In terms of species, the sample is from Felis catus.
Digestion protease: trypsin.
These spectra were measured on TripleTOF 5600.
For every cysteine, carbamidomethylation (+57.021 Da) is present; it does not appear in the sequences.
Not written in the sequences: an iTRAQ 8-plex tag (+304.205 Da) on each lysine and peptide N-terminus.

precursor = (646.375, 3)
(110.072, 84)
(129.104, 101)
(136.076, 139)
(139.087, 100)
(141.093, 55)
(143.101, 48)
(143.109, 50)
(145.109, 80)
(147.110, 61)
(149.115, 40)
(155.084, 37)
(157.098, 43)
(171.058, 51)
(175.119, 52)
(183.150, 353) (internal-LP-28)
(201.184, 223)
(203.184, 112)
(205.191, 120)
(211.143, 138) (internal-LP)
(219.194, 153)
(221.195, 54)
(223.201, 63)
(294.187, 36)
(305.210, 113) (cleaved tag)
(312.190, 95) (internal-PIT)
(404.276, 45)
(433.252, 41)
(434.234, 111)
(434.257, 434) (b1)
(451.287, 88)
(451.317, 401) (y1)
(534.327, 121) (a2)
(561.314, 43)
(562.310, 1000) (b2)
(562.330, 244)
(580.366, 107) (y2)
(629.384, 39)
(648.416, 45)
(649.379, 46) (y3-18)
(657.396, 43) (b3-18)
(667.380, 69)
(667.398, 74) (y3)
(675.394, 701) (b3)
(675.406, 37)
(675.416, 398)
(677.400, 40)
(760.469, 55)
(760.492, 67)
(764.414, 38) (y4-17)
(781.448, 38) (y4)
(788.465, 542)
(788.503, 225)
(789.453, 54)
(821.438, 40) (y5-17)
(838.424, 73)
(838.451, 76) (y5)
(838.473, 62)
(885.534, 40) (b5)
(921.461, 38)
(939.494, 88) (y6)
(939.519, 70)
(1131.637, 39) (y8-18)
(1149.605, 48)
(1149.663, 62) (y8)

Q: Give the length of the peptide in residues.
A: It contains 12 residues.

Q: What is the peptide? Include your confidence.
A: EQLLPITGNSEK (0.99)

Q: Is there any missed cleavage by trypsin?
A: No site was missed.

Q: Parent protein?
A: VWFA domain-containing protein (COL6A6, A0ABI7ZNB0), residues 1144 to 1155.

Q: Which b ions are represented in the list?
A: b1, b2, b3 and b5.

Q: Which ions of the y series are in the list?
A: y1, y2, y3, y4, y5, y6 and y8.